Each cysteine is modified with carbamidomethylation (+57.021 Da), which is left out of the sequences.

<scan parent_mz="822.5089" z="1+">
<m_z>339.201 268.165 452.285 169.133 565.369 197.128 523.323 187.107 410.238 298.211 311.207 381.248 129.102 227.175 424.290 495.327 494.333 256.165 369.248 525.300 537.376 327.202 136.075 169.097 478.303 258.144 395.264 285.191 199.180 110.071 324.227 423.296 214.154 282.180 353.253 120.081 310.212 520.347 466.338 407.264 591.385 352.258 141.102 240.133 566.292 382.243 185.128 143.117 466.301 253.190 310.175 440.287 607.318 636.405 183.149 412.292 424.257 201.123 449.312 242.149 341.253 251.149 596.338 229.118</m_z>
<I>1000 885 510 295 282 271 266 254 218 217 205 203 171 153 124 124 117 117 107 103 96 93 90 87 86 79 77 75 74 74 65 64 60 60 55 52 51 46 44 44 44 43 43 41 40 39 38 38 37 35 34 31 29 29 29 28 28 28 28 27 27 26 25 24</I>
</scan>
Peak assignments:
* 169.097 = y2-H2O
* 187.107 = y2
* 199.180 = a2
* 227.175 = b2
* 240.133 = y3-H2O
* 258.144 = y3
* 298.211 = b3
* 395.264 = b4
* 466.338 = a5
* 494.333 = b5
* 525.300 = y6
* 537.376 = a6
* 565.369 = b6
* 596.338 = y7
* 636.405 = b7
Putative peptide: LLAPVAAPA
Probability: 0.95
Bond coverage: 6 of 8
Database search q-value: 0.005
Protein: Retinoic acid receptor responder protein 1 (RARRES1, P49788)
Position in protein: 30-38
Precursor neutral mass: 821.502 Da
Order taken from the database: P8-A9

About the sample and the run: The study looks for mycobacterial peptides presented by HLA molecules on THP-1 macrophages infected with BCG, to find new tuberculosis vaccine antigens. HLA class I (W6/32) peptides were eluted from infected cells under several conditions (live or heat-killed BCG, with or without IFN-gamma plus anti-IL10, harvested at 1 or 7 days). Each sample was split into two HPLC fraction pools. Conditions of this sample: organism: Homo sapiens infected with Mycobacterium bovis BCG; strain: THP-1; material: macrophage-like cells (PMA-differentiated); treatment: infection with BCG-GFP; extract: HLA class I-bound peptides (W6/32 immunoprecipitation); fraction: pooled even HPLC fractions. No protease was used to prepare these peptides. Run on Orbitrap Fusion Lumos.